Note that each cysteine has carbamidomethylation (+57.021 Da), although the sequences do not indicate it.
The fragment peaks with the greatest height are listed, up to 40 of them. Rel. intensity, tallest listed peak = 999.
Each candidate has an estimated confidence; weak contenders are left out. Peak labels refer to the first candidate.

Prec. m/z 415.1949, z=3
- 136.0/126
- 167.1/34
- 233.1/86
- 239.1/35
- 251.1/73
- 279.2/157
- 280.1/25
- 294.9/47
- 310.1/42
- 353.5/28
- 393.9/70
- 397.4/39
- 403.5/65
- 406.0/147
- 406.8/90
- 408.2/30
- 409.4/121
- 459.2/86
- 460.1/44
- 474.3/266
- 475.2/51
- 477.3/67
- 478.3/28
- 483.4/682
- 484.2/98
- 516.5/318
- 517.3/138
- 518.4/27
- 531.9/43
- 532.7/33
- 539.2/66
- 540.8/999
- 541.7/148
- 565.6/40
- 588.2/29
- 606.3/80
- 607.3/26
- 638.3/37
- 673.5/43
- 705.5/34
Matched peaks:
y9^2 540.8
y8^2 483.4
y8-H2O^2 474.3
b2 279.2
imm. Y 136.0
parent-H2O^3 409.4
y4-H2O 459.2
y5 606.3
a2 251.1
y4 477.3
b4 539.2
b5 638.3
y4^2 239.1
y6 705.5
b3 408.2
y4 13C 478.3
y5 13C 607.3
Possible peptides:
1) YDEMVEAMKK, probability 0.99
Molecular formula: C53H86N12O18S2
Theoretical neutral mass: 1242.5624 Da
Mass error: +0.3 ppm
Backbone bonds with an ion: 6 of 9
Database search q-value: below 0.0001
From protein: 14-3-3 protein epsilon (CGI_10024268, K1R5F2)
Residues: 20-29
Species: Magallana gigas
Order not shown by the fragments: A7-K10

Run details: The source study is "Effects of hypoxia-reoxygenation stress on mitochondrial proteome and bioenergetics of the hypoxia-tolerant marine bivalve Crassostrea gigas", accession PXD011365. Source species: Magallana gigas. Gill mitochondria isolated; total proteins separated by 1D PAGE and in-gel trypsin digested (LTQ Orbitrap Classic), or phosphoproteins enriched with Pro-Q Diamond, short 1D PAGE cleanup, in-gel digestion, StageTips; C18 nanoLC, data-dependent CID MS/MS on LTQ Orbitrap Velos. The sample: material: gill mitochondria; extract: phosphoprotein-enriched mitochondrial proteins. Enzymatic digestion was performed using trypsin. Fragment tolerance: 0.5 m/z.